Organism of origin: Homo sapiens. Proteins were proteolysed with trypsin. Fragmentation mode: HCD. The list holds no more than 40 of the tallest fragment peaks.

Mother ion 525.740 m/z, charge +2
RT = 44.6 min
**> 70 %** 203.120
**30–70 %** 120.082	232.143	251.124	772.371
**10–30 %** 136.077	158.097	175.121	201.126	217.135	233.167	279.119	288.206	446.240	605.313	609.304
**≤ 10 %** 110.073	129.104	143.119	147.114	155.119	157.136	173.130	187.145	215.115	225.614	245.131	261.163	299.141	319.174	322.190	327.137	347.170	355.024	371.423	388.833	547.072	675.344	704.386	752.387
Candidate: FMYYVDGR
Probability: 90%
PTMs: none; Chemical formula: C49H67N11O13S; Monoisotopic mass: 1049.4641 Da; Intensity explained: 55%; Bonds covered: 6 of 7; Source protein: Toll/interleukin-1 receptor domain-containing adapter protein (TIRAP, P58753); Position in protein: 193-200
Peak annotations: 232.14 y2, 772.37 y6, 120.08 imm(F), 251.12 a2, 609.30 y5, 136.08 imm(Y), 446.24 y4, 175.12 y1, 279.12 b2, 299.14 int(YY-CO), 347.17 y3, 327.14 int(YY), 215.12 y2-NH3